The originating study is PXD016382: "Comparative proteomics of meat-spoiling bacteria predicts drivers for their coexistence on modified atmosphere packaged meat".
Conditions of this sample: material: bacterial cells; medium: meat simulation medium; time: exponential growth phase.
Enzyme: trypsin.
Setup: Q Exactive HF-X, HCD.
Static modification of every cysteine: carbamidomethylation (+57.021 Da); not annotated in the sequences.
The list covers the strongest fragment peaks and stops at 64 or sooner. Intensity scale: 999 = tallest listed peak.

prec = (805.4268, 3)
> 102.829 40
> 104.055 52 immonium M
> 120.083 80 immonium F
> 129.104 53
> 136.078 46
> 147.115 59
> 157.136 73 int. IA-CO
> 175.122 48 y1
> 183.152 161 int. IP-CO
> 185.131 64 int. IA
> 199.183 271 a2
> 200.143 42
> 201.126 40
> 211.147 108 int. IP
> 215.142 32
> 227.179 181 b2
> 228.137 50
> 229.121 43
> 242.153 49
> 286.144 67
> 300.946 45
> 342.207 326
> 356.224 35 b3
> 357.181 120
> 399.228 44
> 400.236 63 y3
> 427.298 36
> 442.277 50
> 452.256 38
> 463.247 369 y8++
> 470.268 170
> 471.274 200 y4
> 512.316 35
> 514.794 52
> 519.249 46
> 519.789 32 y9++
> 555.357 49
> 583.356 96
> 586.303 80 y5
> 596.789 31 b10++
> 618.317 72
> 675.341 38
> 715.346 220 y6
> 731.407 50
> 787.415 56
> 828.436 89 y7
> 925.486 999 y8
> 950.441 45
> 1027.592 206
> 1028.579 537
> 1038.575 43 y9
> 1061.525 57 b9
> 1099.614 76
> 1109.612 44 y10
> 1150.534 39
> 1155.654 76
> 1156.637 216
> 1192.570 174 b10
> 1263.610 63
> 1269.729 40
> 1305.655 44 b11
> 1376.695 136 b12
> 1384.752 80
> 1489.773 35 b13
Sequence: LIEAFEDKDMIAIPIEDAPQR
Estimated confidence: confident
Modifications: none
Chemical formula: C107H172N26O35S
Calculated mass: 2413.2199 Da
Cleavages seen: 13 of 20
Neutral mass: 2413.259 Da
Residues the ladder does not order: A4-D9, P19-Q20
Looks chimeric with: LLDLGAPSIIVQNEK, charge 2, m/z 805.47; its peaks: 147.115 is y1; 342.207 is b3; 512.316 is b5; 583.356 is b6; 1027.592 is y9; 1155.654 is y11